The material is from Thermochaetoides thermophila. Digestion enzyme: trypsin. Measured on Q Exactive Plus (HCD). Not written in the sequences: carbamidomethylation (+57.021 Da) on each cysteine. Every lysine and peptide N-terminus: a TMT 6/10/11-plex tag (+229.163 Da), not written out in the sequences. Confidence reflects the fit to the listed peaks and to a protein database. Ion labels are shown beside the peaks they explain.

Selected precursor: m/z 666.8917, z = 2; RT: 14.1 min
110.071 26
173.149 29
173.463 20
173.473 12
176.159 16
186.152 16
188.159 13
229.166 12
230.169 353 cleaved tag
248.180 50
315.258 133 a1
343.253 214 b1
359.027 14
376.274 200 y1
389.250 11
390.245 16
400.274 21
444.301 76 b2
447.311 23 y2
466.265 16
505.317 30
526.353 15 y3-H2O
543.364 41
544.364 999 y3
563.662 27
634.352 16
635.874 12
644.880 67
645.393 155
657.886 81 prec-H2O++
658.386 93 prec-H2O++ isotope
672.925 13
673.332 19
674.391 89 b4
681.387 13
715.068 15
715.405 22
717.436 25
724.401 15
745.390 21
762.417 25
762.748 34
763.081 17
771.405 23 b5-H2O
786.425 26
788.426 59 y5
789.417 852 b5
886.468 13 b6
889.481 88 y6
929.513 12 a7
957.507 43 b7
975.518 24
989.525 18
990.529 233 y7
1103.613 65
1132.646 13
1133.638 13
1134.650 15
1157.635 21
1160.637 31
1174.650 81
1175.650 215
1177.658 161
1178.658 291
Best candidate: ITTEDPAK (near certain, 99%)
Modified residues: only the fixed ones | Mass error: -1.0 ppm | Share of listed intensity explained: 67% | Cleavages seen: 7 of 7 | Measured neutral mass: 1331.769 Da